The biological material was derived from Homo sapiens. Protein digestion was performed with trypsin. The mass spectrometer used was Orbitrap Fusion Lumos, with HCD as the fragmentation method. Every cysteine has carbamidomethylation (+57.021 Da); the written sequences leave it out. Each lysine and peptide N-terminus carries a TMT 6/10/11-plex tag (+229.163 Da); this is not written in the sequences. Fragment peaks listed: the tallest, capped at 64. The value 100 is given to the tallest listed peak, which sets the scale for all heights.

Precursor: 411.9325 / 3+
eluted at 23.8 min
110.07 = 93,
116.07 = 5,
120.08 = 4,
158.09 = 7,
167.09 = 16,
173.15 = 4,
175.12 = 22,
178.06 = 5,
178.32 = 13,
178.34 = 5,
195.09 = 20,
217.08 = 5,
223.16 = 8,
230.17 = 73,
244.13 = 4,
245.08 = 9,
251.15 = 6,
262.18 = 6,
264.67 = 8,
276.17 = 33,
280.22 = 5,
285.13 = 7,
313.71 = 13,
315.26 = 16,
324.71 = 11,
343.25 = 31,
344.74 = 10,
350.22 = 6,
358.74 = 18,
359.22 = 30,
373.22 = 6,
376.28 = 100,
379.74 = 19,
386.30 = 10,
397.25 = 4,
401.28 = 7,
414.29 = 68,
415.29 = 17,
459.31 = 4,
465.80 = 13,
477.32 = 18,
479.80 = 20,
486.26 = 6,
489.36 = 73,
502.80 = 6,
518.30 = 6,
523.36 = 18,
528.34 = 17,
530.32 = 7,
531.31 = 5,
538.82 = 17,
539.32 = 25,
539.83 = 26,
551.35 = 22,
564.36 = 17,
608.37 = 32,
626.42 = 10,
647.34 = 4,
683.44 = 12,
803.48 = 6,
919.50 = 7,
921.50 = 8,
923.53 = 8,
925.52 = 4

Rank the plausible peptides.
1) LAHGHLK: 98%

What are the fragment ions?
376.28 [y1]; 489.36 [y2]; 626.42 [y3]; 313.71 [y3²⁺]; 683.44 [y4]; 343.25 [b1]; 414.29 [b2]; 551.35 [b3]; 608.37 [b4]; 373.22 [b5²⁺]; 803.48 [y5-NH3]; 315.26 [a1]; 386.30 [a2]; 523.36 [a3]; 167.09 [HG-CO internal]; 195.09 [HG internal]; 223.16 [HL-CO internal]; 251.15 [HL internal]; 110.07 [H immonium]; 230.17 [tag ion]